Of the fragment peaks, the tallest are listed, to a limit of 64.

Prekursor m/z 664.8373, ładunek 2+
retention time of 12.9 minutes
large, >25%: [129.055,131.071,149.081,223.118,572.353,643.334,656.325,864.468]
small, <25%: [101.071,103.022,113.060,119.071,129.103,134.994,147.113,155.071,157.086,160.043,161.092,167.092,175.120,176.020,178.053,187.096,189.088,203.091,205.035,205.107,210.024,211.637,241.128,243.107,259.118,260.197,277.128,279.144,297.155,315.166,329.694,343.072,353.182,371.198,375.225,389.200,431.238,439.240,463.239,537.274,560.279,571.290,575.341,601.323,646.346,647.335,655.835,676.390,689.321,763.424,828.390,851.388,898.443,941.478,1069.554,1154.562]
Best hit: [Carbamyl]-AQQLREEQQR
Probability: 60%
Competing matches: another sequence or form (prob. 40%)
Neutral mass: 1327.660 Da
Annotated peaks: immonium Q = 101.071, y1 = 175.120, b2 = 243.107, y3 = 431.238, y4 = 560.279, parent-H2O++ = 655.835, parent-NH3++ = 656.325, y5 = 689.321, y6-NH3 = 828.390, b7 = 898.443, y7-NH3 = 941.478, y8-NH3 = 1069.554, b9 = 1154.562

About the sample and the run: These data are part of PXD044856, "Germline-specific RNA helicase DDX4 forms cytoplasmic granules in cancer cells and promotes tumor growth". Sampled organism(s): Homo sapiens. Sample conditions: treatment: anti-DDX4 immunoprecipitation; extract: immunoprecipitate. Cleaved with trypsin. Acquisition: HCD on LTQ Orbitrap Elite.